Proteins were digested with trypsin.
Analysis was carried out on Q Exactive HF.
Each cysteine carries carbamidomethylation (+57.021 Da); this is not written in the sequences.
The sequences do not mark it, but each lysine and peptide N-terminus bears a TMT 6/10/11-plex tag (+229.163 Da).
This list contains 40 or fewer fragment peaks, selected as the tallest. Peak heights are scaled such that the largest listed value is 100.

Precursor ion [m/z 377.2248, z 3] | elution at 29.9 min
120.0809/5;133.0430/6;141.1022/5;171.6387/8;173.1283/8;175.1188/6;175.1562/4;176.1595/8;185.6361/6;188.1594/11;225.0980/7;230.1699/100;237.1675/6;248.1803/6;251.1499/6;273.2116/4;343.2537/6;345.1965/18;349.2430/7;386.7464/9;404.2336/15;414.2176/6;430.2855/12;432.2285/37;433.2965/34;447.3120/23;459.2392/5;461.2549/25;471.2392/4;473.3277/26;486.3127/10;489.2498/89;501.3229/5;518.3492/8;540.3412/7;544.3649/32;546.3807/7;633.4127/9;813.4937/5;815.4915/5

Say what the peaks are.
{"y2 +AK": 447.3120, "y3 +P": 544.3649, "b1 +D": 345.1965, "b2 +S": 432.2285, "b3 +G": 489.2498, "y2-NH3": 430.2855, "b2-H2O": 414.2176, "b3-H2O": 471.2392, "a2": 404.2336, "a3": 461.2549, "intact tag": 230.1699}

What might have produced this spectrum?
DSGPPAK (95%)

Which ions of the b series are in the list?
b1, b2 and b3.

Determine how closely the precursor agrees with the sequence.
Calc. m/z 377.2254, error -1.7 ppm.

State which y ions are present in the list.
y2 and y3.